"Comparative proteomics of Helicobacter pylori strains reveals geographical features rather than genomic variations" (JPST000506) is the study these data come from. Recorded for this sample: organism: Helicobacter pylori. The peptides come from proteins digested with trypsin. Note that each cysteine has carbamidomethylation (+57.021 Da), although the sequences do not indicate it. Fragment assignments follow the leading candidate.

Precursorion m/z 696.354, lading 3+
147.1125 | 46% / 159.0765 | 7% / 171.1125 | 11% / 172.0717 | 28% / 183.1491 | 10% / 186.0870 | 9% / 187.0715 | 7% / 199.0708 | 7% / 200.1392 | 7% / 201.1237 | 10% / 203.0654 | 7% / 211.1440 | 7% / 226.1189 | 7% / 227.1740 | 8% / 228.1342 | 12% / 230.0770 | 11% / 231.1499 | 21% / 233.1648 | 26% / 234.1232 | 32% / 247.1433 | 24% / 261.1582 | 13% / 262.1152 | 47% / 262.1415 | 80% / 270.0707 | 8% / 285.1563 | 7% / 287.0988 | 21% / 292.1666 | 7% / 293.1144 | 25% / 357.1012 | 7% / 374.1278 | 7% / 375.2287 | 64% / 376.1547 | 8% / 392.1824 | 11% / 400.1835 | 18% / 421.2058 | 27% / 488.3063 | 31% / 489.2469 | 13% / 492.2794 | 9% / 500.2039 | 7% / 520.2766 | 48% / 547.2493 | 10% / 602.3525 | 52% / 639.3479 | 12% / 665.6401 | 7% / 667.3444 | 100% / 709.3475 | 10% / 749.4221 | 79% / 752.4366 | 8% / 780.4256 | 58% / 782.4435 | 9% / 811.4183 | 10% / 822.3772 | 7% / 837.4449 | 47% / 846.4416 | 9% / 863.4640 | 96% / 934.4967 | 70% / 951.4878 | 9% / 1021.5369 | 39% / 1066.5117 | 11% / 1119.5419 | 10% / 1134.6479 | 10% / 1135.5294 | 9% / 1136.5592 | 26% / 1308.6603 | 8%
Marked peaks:
y1 147.1125
y2 262.1415
y3 375.2287
y4 488.3063
y5 602.3525
y6 749.4221
y7 863.4640
y8 934.4967
y9 1021.5369
y10 1136.5592
b2 292.1666
b3 421.2058
b4 520.2766
b5 667.3444
b6 780.4256
b7 837.4449
b8 951.4878
b9 1066.5117
y7-NH3 846.4416
y10-NH3 1119.5419
b10-H2O 1135.5294
a4 492.2794
a5 639.3479
a6 752.4366
int SA 159.0765
int LG 171.1125
int GN 172.0717
int AN 186.0870
int NL-CO 200.1392
int DS 203.0654
int LL 227.1740
int NL 228.1342
int ND 230.0770
int FL-CO 233.1648
int NF-CO 234.1232
int VF 247.1433
int FL 261.1582
int NF 262.1152
int LGN 285.1563
int GND 287.0988
int YE 293.1144
int GNDS 374.1278
int YEV 392.1824
int LGND 400.1835
int NFNL 489.2469
Peptide candidates:
#1 KYEVFLGNDSANFNLLDK (secure)
PTMs: none
Formula: C95H143N23O30
Theoretical neutral mass: 2086.0371 Da
Explained intensity: 88%
Bonds covered: 16 of 17
Neutral mass: 2086.040 Da
Stretches of unproven order: K1-Y2